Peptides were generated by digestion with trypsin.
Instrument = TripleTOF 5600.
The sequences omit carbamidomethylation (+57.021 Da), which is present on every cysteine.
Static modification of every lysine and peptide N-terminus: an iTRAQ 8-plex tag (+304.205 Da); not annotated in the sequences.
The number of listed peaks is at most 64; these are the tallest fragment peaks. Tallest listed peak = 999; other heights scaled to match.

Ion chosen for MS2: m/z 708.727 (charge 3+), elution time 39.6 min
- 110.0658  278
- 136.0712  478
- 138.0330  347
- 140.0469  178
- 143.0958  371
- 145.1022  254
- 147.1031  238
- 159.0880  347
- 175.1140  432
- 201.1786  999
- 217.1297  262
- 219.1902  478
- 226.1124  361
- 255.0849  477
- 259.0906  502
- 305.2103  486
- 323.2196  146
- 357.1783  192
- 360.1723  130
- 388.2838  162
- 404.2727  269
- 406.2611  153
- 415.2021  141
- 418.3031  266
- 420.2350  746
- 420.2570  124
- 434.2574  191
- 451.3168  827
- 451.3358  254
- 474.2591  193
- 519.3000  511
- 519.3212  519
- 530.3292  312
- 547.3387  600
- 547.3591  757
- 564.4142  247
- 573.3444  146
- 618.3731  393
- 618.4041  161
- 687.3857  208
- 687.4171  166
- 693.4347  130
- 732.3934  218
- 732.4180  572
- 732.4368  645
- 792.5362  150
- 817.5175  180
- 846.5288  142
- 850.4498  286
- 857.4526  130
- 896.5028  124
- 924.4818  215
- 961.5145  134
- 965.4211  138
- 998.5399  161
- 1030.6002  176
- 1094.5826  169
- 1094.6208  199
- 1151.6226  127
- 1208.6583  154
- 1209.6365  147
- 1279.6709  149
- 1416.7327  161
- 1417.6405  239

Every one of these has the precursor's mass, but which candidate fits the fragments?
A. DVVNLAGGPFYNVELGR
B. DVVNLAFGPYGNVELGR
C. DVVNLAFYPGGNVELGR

A, sequence DVVNLAGGPFYNVELGR. Matching the b and y ions to the spectrum gives 10 for A, 7 for B and 7 for C.

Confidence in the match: high, 99%
Marked peaks:
  420.2350 b1+
  732.4180 b4+
  519.3000 b2+
  618.3731 b3+
  850.4498 y7+
  687.3857 y6+
  474.2591 y4+
  1030.6002 b8+
  1094.5826 y9+
  573.3444 y5+